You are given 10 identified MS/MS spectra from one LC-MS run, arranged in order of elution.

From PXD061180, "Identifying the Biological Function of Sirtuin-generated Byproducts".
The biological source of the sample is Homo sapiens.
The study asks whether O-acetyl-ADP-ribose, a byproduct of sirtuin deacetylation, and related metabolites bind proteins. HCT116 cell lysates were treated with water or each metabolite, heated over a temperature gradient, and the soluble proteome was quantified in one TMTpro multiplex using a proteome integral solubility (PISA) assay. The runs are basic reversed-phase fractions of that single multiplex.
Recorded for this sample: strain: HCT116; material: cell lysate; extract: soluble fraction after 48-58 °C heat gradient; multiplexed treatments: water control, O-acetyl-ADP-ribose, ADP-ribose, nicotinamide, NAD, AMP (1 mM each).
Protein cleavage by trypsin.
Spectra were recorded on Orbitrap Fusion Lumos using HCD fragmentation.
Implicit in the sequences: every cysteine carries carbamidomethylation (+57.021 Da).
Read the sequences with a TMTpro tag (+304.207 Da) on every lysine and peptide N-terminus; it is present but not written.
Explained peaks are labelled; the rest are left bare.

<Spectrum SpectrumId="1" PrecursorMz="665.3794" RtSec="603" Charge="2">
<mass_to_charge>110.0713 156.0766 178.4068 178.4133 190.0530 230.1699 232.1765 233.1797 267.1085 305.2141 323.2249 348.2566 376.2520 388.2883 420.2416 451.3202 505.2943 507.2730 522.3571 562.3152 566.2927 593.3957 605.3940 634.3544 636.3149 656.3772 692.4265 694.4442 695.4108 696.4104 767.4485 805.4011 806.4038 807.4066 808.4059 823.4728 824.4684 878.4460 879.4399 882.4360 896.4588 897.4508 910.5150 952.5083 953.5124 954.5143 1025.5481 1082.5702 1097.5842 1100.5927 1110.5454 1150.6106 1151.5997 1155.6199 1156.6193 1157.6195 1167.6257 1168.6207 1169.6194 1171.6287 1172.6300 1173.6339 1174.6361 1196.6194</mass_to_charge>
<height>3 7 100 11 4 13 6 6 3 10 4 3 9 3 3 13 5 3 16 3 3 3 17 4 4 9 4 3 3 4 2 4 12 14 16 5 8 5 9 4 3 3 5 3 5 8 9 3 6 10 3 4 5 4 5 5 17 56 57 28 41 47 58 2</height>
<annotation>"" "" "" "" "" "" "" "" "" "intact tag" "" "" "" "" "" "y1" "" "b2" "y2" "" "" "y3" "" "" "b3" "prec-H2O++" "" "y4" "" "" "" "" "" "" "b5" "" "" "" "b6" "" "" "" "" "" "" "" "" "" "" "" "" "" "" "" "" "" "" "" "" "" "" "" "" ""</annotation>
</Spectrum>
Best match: SDETAAK (strong)

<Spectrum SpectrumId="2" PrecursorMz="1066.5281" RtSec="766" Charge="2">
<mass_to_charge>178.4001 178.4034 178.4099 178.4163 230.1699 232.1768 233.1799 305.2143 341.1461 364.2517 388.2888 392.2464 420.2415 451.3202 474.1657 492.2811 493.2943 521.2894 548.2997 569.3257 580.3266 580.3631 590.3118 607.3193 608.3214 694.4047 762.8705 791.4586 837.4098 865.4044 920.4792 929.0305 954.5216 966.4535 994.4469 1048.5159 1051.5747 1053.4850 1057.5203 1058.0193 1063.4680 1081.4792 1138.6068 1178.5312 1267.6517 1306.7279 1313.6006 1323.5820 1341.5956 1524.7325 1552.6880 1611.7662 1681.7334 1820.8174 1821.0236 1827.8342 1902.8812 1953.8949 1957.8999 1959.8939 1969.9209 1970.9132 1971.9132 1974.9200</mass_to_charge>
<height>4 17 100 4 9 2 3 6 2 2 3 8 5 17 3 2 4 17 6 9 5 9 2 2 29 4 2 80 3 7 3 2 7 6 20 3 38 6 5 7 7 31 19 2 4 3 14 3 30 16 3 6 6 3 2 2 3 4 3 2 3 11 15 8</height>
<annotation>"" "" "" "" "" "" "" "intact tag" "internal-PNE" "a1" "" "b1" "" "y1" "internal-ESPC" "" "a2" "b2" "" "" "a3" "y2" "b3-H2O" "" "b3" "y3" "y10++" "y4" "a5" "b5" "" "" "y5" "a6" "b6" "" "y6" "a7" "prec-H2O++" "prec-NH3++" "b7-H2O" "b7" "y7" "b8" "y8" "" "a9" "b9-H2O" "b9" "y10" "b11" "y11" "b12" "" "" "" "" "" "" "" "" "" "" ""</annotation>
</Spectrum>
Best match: SESPCESPYPNEK (very strong)

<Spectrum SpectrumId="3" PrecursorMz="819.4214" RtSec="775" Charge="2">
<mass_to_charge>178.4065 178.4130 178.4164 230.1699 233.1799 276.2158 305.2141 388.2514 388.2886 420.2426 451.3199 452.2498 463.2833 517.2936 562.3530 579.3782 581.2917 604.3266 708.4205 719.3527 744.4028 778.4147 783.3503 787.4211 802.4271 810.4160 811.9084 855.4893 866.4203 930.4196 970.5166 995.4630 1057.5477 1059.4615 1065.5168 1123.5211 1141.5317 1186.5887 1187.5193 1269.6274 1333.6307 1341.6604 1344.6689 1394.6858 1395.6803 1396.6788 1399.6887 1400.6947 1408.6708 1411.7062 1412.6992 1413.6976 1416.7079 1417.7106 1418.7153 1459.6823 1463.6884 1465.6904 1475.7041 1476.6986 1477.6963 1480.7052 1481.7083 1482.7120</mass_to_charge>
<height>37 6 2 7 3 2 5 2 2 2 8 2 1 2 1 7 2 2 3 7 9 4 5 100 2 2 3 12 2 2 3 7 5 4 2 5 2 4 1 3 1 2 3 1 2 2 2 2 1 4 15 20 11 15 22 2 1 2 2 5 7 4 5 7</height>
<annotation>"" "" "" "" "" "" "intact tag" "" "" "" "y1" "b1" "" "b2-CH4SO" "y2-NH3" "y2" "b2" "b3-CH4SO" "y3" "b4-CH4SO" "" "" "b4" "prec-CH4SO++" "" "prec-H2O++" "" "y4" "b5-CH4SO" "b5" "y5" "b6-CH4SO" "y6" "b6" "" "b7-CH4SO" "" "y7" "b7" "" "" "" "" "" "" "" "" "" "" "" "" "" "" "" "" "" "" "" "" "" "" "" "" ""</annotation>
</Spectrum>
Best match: M(ox)ESDFEQK (strong)

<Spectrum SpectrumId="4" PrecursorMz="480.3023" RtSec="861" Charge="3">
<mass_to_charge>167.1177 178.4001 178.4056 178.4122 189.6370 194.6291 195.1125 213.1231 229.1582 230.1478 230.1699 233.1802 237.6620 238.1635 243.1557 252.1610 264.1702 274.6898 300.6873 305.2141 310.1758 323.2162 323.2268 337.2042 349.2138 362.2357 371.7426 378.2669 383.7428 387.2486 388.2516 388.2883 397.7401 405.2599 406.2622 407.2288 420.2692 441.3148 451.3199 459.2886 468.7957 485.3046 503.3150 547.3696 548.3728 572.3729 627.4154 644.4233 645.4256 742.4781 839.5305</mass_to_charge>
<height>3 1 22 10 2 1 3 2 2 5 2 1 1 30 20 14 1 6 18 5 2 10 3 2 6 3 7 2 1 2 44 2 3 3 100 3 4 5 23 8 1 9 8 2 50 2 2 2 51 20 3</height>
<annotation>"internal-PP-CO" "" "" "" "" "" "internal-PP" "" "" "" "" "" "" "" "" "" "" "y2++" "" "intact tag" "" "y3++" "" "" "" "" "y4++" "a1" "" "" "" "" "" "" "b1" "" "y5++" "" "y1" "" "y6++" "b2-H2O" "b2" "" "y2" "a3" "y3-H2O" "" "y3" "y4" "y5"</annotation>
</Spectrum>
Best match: TPPPPPPK (very strong)

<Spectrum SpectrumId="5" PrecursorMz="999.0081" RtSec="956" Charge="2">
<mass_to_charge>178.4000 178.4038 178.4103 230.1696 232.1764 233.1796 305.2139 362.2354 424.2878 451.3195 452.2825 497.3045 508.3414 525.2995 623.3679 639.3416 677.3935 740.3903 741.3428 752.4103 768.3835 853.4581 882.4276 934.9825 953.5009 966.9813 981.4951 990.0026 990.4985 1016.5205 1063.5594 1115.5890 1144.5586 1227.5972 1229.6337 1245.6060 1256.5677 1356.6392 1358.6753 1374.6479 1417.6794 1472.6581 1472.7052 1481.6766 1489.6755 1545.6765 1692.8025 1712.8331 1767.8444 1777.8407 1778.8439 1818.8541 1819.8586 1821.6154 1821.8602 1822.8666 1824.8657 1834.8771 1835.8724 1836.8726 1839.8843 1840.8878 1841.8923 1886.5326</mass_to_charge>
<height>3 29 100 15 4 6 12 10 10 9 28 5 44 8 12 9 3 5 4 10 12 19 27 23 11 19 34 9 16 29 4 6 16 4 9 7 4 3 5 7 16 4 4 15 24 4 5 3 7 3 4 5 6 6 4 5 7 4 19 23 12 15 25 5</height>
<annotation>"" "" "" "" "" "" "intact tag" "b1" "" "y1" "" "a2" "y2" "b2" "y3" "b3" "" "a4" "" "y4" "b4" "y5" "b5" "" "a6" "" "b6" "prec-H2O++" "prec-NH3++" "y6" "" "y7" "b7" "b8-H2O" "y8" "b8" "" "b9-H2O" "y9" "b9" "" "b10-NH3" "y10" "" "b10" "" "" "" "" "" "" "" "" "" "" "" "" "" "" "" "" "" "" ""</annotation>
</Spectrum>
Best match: GYNENVYTEDGK (very strong)

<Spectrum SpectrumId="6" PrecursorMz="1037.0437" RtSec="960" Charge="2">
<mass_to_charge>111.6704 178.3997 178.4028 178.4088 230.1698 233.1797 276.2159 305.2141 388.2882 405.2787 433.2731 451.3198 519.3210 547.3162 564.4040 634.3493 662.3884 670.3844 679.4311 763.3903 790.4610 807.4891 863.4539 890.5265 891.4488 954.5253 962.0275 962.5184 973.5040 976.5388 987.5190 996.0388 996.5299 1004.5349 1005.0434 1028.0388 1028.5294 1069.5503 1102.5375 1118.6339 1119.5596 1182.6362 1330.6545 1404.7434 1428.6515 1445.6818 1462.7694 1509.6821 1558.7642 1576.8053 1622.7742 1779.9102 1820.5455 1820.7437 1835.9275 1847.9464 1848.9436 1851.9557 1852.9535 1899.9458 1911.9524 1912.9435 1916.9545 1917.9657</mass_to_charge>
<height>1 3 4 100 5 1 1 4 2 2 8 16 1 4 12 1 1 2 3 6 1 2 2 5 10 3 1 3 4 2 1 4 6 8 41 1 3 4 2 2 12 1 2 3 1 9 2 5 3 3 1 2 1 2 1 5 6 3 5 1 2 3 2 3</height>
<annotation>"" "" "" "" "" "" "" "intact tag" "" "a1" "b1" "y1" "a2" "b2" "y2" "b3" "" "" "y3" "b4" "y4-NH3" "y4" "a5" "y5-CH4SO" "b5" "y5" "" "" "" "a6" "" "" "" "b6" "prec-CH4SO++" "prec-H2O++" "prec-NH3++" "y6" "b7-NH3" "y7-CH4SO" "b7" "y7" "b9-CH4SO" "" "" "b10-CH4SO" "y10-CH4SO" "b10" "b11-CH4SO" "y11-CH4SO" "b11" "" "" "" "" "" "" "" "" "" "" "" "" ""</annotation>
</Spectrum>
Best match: QNSEQIDM(ox)QDIK (very strong)

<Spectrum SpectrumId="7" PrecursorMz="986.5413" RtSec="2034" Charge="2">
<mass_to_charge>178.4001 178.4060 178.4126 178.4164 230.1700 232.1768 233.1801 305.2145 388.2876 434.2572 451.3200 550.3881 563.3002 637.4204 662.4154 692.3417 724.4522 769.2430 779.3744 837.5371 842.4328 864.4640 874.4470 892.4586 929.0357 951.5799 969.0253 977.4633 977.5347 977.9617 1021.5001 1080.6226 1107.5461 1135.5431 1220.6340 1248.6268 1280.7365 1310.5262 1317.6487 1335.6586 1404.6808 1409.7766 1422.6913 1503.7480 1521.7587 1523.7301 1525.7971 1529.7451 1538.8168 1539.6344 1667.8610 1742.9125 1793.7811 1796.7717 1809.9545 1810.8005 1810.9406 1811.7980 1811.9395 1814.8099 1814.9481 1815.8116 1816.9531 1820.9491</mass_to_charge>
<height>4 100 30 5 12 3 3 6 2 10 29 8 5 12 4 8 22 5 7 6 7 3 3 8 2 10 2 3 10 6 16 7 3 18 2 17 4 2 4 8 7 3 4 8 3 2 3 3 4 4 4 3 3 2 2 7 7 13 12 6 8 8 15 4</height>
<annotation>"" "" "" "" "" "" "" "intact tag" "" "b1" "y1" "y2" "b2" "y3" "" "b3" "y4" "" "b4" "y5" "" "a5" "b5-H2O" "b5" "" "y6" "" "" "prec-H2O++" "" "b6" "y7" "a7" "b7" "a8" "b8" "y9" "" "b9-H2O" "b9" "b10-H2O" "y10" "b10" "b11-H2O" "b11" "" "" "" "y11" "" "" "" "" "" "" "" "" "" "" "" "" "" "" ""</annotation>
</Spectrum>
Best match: EEESLENISSVK (very strong)

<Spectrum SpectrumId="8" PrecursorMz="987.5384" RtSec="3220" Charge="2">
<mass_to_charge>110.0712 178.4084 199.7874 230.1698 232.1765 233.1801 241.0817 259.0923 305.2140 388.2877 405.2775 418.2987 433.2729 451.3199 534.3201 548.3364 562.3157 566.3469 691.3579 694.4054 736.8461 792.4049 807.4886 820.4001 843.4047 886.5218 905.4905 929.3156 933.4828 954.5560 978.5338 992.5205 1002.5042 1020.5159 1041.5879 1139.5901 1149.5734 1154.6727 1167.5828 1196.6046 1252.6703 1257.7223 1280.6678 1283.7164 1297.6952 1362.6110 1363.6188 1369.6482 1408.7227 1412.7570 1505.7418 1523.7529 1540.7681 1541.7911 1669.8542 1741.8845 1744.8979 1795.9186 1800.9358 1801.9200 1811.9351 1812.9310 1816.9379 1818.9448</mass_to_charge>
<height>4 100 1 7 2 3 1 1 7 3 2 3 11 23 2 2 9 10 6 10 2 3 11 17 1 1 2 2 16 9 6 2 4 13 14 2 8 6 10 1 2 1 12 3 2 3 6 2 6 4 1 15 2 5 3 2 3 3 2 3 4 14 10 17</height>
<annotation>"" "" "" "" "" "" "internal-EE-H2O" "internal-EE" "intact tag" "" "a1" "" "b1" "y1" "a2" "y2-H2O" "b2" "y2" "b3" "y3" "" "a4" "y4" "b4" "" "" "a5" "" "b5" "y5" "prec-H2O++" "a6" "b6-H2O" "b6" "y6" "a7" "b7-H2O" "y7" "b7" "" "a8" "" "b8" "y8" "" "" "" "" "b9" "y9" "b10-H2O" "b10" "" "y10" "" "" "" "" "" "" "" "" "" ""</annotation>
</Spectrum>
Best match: QEEELSFLQDK (very strong)

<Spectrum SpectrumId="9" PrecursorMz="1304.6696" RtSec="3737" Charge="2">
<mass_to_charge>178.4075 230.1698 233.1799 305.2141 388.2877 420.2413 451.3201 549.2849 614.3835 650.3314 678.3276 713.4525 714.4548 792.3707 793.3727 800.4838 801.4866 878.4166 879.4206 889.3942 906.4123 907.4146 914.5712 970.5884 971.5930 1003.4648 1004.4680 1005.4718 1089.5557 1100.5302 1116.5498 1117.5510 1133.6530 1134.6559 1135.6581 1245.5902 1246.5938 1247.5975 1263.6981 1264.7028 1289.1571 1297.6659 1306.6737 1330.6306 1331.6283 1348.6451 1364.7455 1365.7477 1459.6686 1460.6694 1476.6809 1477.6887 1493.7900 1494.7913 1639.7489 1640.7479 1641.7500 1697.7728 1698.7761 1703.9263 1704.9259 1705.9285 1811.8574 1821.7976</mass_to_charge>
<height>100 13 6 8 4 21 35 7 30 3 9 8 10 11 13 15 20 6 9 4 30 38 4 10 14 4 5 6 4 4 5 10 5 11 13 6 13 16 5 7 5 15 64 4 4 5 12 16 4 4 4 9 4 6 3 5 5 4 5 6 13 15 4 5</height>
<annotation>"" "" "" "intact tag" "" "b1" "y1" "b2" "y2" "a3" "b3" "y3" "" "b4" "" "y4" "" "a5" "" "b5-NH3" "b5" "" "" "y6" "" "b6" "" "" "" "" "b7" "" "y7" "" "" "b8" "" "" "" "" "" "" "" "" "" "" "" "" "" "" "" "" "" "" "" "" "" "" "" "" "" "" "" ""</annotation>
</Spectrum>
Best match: DEENNPLETEYGLSVYK (very strong)

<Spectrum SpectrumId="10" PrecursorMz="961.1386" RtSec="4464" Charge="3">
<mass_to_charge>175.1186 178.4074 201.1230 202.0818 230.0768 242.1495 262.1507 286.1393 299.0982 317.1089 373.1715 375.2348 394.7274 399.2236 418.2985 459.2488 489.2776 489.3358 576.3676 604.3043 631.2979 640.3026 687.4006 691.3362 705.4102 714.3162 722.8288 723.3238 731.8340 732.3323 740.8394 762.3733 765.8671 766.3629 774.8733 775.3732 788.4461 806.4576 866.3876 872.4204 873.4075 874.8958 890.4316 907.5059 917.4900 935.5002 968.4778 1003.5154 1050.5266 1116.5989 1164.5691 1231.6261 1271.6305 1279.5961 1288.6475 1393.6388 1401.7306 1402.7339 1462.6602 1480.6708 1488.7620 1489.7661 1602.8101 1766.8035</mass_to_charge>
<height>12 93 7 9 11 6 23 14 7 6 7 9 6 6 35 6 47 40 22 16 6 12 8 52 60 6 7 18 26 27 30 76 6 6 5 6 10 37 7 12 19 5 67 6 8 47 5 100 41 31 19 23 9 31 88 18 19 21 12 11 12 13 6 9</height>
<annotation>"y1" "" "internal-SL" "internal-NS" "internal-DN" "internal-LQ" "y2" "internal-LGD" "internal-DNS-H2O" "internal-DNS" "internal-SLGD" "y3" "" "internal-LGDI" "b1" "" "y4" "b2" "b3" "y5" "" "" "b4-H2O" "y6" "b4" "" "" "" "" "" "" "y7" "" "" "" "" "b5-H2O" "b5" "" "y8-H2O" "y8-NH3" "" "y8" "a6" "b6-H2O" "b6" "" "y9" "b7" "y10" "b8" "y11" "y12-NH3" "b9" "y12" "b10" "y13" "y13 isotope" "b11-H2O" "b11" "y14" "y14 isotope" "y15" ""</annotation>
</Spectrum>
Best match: LASETEDNDNSLGDILQASDNLSR (very strong)